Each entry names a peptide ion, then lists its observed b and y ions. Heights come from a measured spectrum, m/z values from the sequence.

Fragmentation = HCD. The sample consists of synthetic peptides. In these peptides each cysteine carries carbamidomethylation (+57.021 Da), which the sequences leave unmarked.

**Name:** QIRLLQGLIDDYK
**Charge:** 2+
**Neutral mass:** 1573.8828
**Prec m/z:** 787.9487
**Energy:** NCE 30
ion at 147.1128, 71 y1
ion at 242.1499, 6 b2
ion at 310.1761, 99 y2
ion at 425.2031, 23 y3
ion at 540.2300, 42 y4
ion at 653.3141, 21 y5
ion at 752.4777, 22 b6
ion at 766.3981, 11 y6
ion at 809.4992, 7 b7
ion at 823.4196, 22 y7
ion at 922.5833, 35 b8
ion at 1035.6674, 32 b9
ion at 1150.6942, 46 b10
ion at 1265.7212, 100 b11
ion at 1428.7845, 12 b12
ion at 1446.8315, 9 y12

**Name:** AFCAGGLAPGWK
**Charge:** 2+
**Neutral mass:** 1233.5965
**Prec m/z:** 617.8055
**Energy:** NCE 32
ion at 147.1128, 4 y1
ion at 219.1128, 17 b2
ion at 333.1921, 8 y2
ion at 379.1435, 18 b3
ion at 390.2136, 4 y3
ion at 487.2664, 100 y4
ion at 508.7527, 9 y10++
ion at 558.3035, 22 y5
ion at 671.3875, 4 y6
ion at 728.4090, 13 y7
ion at 785.4304, 63 y8
ion at 856.4676, 46 y9
ion at 1016.4982, 25 y10

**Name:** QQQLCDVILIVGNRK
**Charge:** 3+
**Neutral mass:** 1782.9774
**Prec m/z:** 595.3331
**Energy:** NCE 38
ion at 147.1128, 11 y1
ion at 257.1244, 12 b2
ion at 287.1770, 8 y5++
ion at 303.2139, 3 y2
ion at 343.7190, 5 y6++
ion at 385.1830, 8 b3
ion at 400.2610, 2 y7++
ion at 417.2568, 4 y3
ion at 456.8031, 2 y8++
ion at 474.2783, 67 y4
ion at 498.2671, 7 b4
ion at 506.3373, 2 y9++
ion at 563.8508, 3 y10++
ion at 573.3467, 100 y5
ion at 643.8661, 5 y11++
ion at 658.2977, 2 b5
ion at 686.4308, 86 y6
ion at 700.4081, 4 y12++
ion at 773.3246, 14 b6
ion at 799.5148, 81 y7
ion at 819.4432, 2 b14++
ion at 872.3931, 14 b7
ion at 912.5989, 34 y8
ion at 985.4772, 4 b8
ion at 1011.6673, 5 y9
ion at 1126.6942, 7 y10
ion at 1286.7250, 5 y11

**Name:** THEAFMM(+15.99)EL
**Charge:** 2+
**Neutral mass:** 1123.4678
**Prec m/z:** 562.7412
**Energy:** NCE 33
ion at 132.1019, 51 y1
ion at 239.1139, 42 b2
ion at 359.1549, 9 b6++
ion at 368.1565, 30 b3
ion at 408.1799, 8 y3
ion at 439.1936, 35 b4
ion at 586.2620, 75 b5
ion at 717.3025, 100 b6
ion at 864.3379, 32 b7
ion at 993.3805, 10 b8

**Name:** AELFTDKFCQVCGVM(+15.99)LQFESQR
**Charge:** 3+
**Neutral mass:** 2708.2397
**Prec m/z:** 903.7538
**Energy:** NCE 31
ion at 175.1190, 35 y1
ion at 201.0870, 87 b2
ion at 314.1711, 45 b3
ion at 390.2096, 54 y3
ion at 461.2395, 10 b4
ion at 519.2521, 43 y4
ion at 620.7870, 15 b10++
ion at 666.3206, 83 y5
ion at 685.8132, 19 y11++
ion at 794.3792, 98 y6
ion at 805.4091, 14 b7
ion at 879.3920, 17 y14++
ion at 907.4632, 100 y7
ion at 952.4775, 14 b8
ion at 1054.4987, 66 y8
ion at 1125.0110, 23 y18++
ion at 1198.5453, 22 y19++
ion at 1210.5885, 53 y10
ion at 1240.5667, 27 b10
ion at 1339.6351, 22 b11
ion at 1370.6191, 48 y11
ion at 1469.6875, 16 y12